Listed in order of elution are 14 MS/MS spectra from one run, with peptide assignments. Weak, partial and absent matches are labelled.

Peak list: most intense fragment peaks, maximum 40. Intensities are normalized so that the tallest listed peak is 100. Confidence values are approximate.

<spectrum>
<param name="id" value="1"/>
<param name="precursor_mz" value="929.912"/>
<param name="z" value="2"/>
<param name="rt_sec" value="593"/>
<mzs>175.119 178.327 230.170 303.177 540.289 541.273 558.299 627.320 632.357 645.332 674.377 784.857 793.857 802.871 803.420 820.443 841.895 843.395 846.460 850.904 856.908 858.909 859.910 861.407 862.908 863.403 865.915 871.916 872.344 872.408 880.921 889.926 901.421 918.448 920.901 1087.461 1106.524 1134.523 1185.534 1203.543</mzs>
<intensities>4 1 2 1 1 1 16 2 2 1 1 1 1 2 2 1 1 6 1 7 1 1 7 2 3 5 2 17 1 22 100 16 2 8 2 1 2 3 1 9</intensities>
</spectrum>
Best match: [+229.1629]-SSGGREDSES[+79.9663]PGTQR
How sure: 95%
Monoisotopic mass: 1857.8057 Da; Share of listed intensity explained: 62%; Cleavages seen: 7 of 14; Order not shown by the fragments: S1-R5, S8-E9, P11-T13
Identified fragments: 175.119 is y1 | 303.177 is y2 | 558.299 is y5 | 674.377 is b5 | 803.420 is b6 | 918.448 is b7 | 1134.523 is b9 | 540.289 is y5-H2O | 541.273 is y5-NH3 | 627.320 is y6-H3PO4 | 843.395 is y8-H3PO4 | 1087.461 is y10-H3PO4 | 901.421 is b7-NH3 | 1203.543 is b10-H3PO4 | 1106.524 is a9 | 880.921 is precursor-H3PO4²⁺ | 920.901 is precursor-H2O²⁺ | 230.170 is intact tag

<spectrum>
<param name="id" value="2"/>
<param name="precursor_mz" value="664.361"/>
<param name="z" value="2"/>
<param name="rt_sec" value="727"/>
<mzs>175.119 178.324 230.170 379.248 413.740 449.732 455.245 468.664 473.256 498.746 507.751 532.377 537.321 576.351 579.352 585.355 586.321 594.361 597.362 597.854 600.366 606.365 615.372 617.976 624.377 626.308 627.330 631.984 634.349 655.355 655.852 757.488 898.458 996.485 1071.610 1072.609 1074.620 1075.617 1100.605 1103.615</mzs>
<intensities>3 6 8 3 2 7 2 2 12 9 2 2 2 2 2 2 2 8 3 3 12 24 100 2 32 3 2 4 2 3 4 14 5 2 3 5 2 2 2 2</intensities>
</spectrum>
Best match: [+229.1629]-SSS[+79.9663]PGAK[+229.1629]R
How sure: 70%
Next best: [+229.1629]-S[+79.9663]SSPGAK[+229.1629]R, probability 20%; [+229.1629]-SS[+79.9663]SPGAK[+229.1629]R, probability 10%
Identified fragments (top candidate): 175.119 is y1 | 532.377 is y2 | 757.488 is y5 | 379.248 is y5²⁺ | 473.256 is b3-H3PO4 | 627.330 is b5-H3PO4 | 615.372 is precursor-H3PO4²⁺ | 655.355 is precursor-H2O²⁺ | 655.852 is precursor-NH3²⁺ | 230.170 is intact tag

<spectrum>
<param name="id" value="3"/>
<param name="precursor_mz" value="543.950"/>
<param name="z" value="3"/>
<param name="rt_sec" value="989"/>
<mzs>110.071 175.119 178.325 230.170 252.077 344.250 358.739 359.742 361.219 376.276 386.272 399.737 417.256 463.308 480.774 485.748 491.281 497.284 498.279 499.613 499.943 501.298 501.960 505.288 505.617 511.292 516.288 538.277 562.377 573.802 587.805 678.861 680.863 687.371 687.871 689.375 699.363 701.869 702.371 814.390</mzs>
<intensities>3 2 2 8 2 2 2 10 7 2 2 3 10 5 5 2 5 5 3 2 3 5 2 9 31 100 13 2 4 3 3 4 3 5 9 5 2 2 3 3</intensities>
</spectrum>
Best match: [+229.1629]-RDS[+79.9663]EDRVSK[+229.1629]
How sure: 99%
Monoisotopic mass: 1628.8289 Da; Share of listed intensity explained: 59%; Cleavages seen: 7 of 8; Order not shown by the fragments: S3-E4
Identified fragments: 376.276 is y1 | 463.308 is y2 | 562.377 is y3 | 359.742 is y4²⁺ | 417.256 is y5²⁺ | 386.272 is b1 | 501.298 is b2 | 516.288 is y7-H3PO4²⁺ | 573.802 is y8-H3PO4²⁺ | 699.363 is b4-H3PO4 | 814.390 is b5-H3PO4 | 485.748 is b6-H3PO4²⁺ | 511.292 is precursor-H3PO4³⁺ | 538.277 is precursor-NH3³⁺ | 230.170 is intact tag

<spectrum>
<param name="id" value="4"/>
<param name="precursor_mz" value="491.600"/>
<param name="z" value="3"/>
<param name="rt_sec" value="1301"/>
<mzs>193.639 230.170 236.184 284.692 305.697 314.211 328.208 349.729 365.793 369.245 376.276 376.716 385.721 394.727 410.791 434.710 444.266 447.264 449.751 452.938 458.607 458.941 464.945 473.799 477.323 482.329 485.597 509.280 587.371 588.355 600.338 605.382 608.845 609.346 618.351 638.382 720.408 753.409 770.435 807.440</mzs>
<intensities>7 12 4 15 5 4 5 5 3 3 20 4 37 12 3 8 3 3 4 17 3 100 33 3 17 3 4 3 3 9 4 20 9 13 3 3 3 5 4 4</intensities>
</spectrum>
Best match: [+229.1629]-RLS[+79.9663]SDQTK[+229.1629]
How sure: 98%
Monoisotopic mass: 1471.7802 Da; Share of listed intensity explained: 65%; Cleavages seen: 6 of 7; Order not shown by the fragments: L2-S3
Identified fragments: 376.276 is y1 | 477.323 is y2 | 605.382 is y3 | 720.408 is y4 | 807.440 is y5 | 193.639 is b1²⁺ | 434.710 is b5²⁺ | 587.371 is y3-H2O | 588.355 is y3-NH3 | 482.329 is b2-NH3 | 284.692 is b3-H3PO4²⁺ | 328.208 is b4-H3PO4²⁺ | 770.435 is b5-H3PO4 | 385.721 is b5-H3PO4²⁺ | 449.751 is b6-H3PO4²⁺ | 458.941 is precursor-H3PO4³⁺ | 485.597 is precursor-H2O³⁺ | 230.170 is intact tag

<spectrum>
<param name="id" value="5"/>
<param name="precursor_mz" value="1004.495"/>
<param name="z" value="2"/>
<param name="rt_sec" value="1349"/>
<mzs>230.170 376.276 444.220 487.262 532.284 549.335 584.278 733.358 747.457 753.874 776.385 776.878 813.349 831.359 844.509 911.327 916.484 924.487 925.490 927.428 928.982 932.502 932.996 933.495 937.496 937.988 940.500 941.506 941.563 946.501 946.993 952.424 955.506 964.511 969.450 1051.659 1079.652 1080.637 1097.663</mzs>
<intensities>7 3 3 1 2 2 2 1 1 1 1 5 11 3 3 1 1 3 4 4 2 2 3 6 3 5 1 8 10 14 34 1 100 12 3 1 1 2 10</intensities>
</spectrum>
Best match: [+42.0106]-SGTRAS[+79.9663]NDRPPGTGGVK[+229.1629]
How sure: 80%
Next best: [+42.0106]-S[+79.9663]GTRASNDRPPGTGGVK[+229.1629], probability 5%; something unlisted, probability 15%
Identified fragments (top candidate): 376.276 is y1 | 747.457 is y6 | 844.509 is y7 | 941.563 is y8 | 1097.663 is y9 | 549.335 is y9²⁺ | 444.220 is b4 | 911.327 is b8 | 1079.652 is y9-H2O | 1080.637 is y9-NH3 | 584.278 is b6-H3PO4 | 813.349 is b8-H3PO4 | 969.450 is b9-H3PO4 | 955.506 is precursor-H3PO4²⁺ | 230.170 is intact tag

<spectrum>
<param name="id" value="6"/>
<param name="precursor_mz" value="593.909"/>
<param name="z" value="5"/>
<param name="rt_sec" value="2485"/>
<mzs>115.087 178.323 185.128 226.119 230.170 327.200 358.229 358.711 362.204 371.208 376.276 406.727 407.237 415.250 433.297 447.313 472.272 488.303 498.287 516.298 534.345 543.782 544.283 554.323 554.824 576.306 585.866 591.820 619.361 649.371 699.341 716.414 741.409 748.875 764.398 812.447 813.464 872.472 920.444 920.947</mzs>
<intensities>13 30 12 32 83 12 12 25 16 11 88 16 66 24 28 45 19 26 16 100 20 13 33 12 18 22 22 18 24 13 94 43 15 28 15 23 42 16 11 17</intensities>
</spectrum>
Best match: [+229.1629]-GAGTPQALAEDS[+79.9663]ASTEK[+229.1629]PPGEGK[+229.1629]
How sure: 40%
Next best: [+229.1629]-GAGTPQALAEDSAS[+79.9663]TEK[+229.1629]PPGEGK[+229.1629], probability 40%; [+229.1629]-GAGTPQALAEDSAST[+79.9663]EK[+229.1629]PPGEGK[+229.1629], probability 15%
Identified fragments (top candidate): 376.276 is y1 | 433.297 is y2 | 619.361 is y4 | 716.414 is y5 | 358.711 is y5²⁺ | 813.464 is y6 | 407.237 is y6²⁺ | 585.866 is y7²⁺ | 358.229 is b2 | 415.250 is b3 | 516.298 is b4 | 741.409 is b6 | 812.447 is b7 | 498.287 is b4-H2O | 488.303 is a4 | 185.128 is int. AL | 226.119 is int. PQ | 230.170 is intact tag

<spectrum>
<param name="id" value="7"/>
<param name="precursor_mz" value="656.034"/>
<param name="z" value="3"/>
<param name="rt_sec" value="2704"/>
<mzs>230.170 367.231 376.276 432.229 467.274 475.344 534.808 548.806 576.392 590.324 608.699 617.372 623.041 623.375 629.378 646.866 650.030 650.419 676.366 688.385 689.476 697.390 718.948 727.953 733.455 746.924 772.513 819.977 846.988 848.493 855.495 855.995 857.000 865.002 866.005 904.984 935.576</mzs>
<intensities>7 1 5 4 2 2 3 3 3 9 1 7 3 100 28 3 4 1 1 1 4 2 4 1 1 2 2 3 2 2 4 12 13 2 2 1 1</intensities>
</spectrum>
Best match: [+229.1629]-SDSGK[+229.1629]YT[+79.9663]LTVK[+229.1629]
How sure: 99%
Monoisotopic mass: 1965.0792 Da; Share of listed intensity explained: 63%; Cleavages seen: 7 of 10; Order not shown by the fragments: S1-D2, S3-K5
Identified fragments: 376.276 is y1 | 475.344 is y2 | 576.392 is y3 | 689.476 is y4 | 432.229 is b2 | 467.274 is b5²⁺ | 548.806 is b6²⁺ | 772.513 is y5-H3PO4 | 935.576 is y6-H3PO4 | 718.948 is y9-H3PO4²⁺ | 590.324 is b7-H3PO4²⁺ | 646.866 is b8-H3PO4²⁺ | 697.390 is b9-H3PO4²⁺ | 746.924 is b10-H3PO4²⁺ | 623.375 is precursor-H3PO4³⁺ | 650.030 is precursor-H2O³⁺ | 230.170 is intact tag

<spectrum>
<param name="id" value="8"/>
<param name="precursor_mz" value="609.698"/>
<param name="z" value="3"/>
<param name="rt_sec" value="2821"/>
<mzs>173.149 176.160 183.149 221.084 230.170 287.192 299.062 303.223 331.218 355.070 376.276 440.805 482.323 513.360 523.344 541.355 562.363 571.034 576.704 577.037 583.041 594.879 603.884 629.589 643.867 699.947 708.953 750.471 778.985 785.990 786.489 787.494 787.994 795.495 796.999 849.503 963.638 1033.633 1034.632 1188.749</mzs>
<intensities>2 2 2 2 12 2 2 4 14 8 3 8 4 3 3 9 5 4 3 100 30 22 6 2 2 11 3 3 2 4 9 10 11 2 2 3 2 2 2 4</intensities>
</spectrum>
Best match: [+229.1629]-TPIPQT[+79.9663]K[+229.1629]FK[+229.1629]
How sure: 99%
Monoisotopic mass: 1826.0676 Da; Share of listed intensity explained: 65%; Cleavages seen: 5 of 8; Order not shown by the fragments: P2-I3, P4-T6
Identified fragments: 376.276 is y1 | 523.344 is y2 | 440.805 is y3²⁺ | 643.867 is y6²⁺ | 331.218 is b1 | 541.355 is b3 | 963.638 is y4-H3PO4 | 482.323 is y4-H3PO4²⁺ | 1188.749 is y6-H3PO4 | 594.879 is y6-H3PO4²⁺ | 699.947 is y8-H3PO4²⁺ | 849.503 is b6-H3PO4 | 603.884 is b7-H3PO4²⁺ | 303.223 is a1 | 513.360 is a3 | 577.037 is precursor-H3PO4³⁺ | 230.170 is intact tag

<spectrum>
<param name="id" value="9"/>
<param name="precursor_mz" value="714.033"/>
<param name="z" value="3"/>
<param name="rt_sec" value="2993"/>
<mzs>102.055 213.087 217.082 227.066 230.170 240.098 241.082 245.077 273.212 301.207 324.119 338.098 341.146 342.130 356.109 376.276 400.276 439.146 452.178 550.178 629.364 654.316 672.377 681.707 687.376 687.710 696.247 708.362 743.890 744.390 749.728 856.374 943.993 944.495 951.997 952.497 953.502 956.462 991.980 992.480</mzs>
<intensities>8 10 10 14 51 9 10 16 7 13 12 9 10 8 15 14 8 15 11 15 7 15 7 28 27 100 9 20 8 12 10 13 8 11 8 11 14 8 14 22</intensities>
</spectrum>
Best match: [+229.1629]-AVNK[+229.1629]Y[+79.9663]GISDEC[+45.9877]K[+229.1629]
How sure: 90%
Monoisotopic mass: 2139.0714 Da; Share of listed intensity explained: 27%; Cleavages seen: 5 of 11; Order not shown by the fragments: N3-I7, S8-D9, E10-C11
Identified fragments: 376.276 is y1 | 654.316 is y3 | 856.374 is y5 | 301.207 is b1 | 400.276 is b2 | 743.890 is b9²⁺ | 273.212 is a1 | 708.362 is precursor-NH3³⁺ | 102.055 is imm(E) | 230.170 is intact tag | 744.390 is b9²⁺ iso1

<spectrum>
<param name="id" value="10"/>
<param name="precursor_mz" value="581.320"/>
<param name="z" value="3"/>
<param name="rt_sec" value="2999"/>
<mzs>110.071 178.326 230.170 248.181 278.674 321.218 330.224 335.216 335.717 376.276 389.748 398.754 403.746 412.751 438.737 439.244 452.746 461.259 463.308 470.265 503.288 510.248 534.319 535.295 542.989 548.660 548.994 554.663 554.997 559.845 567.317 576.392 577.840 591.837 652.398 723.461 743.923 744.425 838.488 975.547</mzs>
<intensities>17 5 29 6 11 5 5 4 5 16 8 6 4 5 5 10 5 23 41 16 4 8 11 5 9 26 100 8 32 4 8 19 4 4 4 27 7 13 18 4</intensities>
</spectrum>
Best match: [+229.1629]-RTS[+79.9663]IHDFLSK[+229.1629]
How sure: 55%
Next best: [+229.1629]-RT[+79.9663]SIHDFLSK[+229.1629], probability 45%
Identified fragments (top candidate): 376.276 is y1 | 463.308 is y2 | 576.392 is y3 | 723.461 is y4 | 838.488 is y5 | 975.547 is y6 | 510.248 is b6²⁺ | 278.674 is b3-H3PO4²⁺ | 335.216 is b4-H3PO4²⁺ | 403.746 is b5-H3PO4²⁺ | 461.259 is b6-H3PO4²⁺ | 548.660 is precursor-H3PO4³⁺ | 110.071 is imm(H) | 230.170 is intact tag

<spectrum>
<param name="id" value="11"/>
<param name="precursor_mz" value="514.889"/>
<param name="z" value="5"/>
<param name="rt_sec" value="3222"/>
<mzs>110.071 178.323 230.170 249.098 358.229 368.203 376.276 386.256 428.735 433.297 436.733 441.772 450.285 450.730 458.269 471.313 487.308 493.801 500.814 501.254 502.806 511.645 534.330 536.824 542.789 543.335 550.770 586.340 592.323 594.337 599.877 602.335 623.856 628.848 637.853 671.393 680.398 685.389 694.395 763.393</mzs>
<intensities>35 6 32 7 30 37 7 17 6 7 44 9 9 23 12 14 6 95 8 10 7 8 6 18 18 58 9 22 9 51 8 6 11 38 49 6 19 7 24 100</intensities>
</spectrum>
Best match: [+229.1629]-QLDEK[+229.1629]DSLVSQLS[+79.9663]RGK[+229.1629]
How sure: 95%
Monoisotopic mass: 2569.4085 Da; Share of listed intensity explained: 59%; Cleavages seen: 10 of 15; Order not shown by the fragments: E4-K5, S10-R14
Identified fragments: 376.276 is y1 | 433.297 is y2 | 542.789 is y7²⁺ | 592.323 is y8²⁺ | 358.229 is b1 | 471.313 is b2 | 586.340 is b3 | 536.824 is b5²⁺ | 594.337 is b6²⁺ | 637.853 is b7²⁺ | 694.395 is b8²⁺ | 386.256 is y5-H3PO4²⁺ | 450.285 is y6-H3PO4²⁺ | 493.801 is y7-H3PO4²⁺ | 543.335 is y8-H3PO4²⁺ | 599.877 is y9-H3PO4²⁺ | 628.848 is b7-H2O²⁺ | 685.389 is b8-H2O²⁺ | 487.308 is int. EK[+229.1629] | 602.335 is int. DEK[+229.1629] | 230.170 is intact tag

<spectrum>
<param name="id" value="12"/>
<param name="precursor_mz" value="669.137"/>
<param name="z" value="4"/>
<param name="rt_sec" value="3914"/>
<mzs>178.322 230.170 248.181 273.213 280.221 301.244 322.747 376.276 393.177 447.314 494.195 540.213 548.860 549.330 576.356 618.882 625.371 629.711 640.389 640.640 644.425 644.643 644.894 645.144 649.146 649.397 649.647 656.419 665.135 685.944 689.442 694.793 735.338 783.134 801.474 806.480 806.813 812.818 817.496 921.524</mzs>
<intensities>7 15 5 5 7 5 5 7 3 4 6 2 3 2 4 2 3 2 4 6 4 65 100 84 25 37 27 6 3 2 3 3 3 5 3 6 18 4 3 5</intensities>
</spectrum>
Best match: [+229.1629]-C[+45.9877]DQLIK[+229.1629]T[+79.9663]K[+229.1629]IQLEAK[+229.1629]
How sure: 99%
Monoisotopic mass: 2672.5182 Da; Share of listed intensity explained: 60%; Cleavages seen: 8 of 13; Order not shown by the fragments: C1-D2, Q3-L4, I5-T7, K8-I9
Identified fragments: 376.276 is y1 | 447.314 is y2 | 576.356 is y3 | 689.442 is y4 | 817.496 is y5 | 644.425 is y7²⁺ | 494.195 is b2 | 735.338 is b4 | 685.944 is y8-H3PO4²⁺ | 644.643 is precursor-H3PO4⁴⁺ | 230.170 is intact tag | 644.894 is precursor-H3PO4⁴⁺ iso1 | 645.144 is precursor-H3PO4⁴⁺ iso2

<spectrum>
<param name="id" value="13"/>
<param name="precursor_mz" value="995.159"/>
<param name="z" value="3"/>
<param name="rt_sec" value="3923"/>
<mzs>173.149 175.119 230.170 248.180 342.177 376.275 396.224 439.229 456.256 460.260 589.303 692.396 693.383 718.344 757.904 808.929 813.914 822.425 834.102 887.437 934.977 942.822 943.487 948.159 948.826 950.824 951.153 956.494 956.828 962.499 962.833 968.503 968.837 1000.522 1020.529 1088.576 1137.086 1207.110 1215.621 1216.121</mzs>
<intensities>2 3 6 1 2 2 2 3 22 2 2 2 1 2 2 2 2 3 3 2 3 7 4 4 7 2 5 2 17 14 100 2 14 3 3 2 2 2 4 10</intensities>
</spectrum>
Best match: [+229.1629]-TEEERLRLEEELELGFSAS[+79.9663]PPSR
How sure: 75%
Next best: [+229.1629]-TEEERLRLEEELELGFS[+79.9663]ASPPSR, probability 15%
Identified fragments (top candidate): 175.119 is y1 | 456.256 is y4 | 460.260 is b2 | 589.303 is b3 | 718.344 is b4 | 693.383 is b9²⁺ | 757.904 is b10²⁺ | 822.425 is b11²⁺ | 943.487 is b13²⁺ | 342.177 is y3-NH3 | 439.229 is y4-NH3 | 887.437 is y9-H3PO4 | 1000.522 is y10-H3PO4 | 813.914 is b11-NH3²⁺ | 934.977 is b13-NH3²⁺ | 1137.086 is b17-NH3²⁺ | 1215.621 is b19-H3PO4²⁺ | 962.499 is precursor-H3PO4³⁺ | 230.170 is intact tag | 1216.121 is b19-H3PO4²⁺ iso1

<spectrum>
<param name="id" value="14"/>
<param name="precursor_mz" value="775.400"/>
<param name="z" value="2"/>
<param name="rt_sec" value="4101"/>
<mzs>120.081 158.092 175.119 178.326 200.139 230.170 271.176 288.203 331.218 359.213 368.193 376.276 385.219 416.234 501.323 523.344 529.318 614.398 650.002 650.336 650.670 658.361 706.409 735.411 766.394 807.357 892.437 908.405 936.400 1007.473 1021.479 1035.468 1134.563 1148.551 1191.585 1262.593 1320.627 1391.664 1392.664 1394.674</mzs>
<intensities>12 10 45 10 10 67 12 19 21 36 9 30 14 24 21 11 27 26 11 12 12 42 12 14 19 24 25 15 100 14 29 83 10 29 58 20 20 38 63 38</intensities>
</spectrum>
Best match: [+229.1629]-EGIEC[+45.9877]EVINLR
How sure: 99%
Monoisotopic mass: 1548.7843 Da; Share of listed intensity explained: 72%; Cleavages seen: 10 of 10; Order not shown by the fragments: none
Identified fragments: 175.119 is y1 | 288.203 is y2 | 614.398 is y5 | 892.437 is y7 | 1021.479 is y8 | 1134.563 is y9 | 1191.585 is y10 | 359.213 is b1 | 416.234 is b2 | 529.318 is b3 | 658.361 is b4 | 807.357 is b5 | 936.400 is b6 | 1035.468 is b7 | 1148.551 is b8 | 1262.593 is b9 | 158.092 is y1-NH3 | 271.176 is y2-NH3 | 385.219 is y3-NH3 | 331.218 is a1 | 501.323 is a3 | 908.405 is a6 | 1007.473 is a7 | 766.394 is precursor-H2O²⁺ | 230.170 is intact tag

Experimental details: Organism: Mus musculus. Sample details: strain: C57BL/6J; material: quadriceps muscle; extract: TiO2 phosphopeptide enrichment (acetyl-lysine flow-through); sex: male; mixed groups: young, aged, aged + Corylin, pooled reference. The enzyme used for digestion was trypsin. Instrument of acquisition: Orbitrap Fusion Lumos.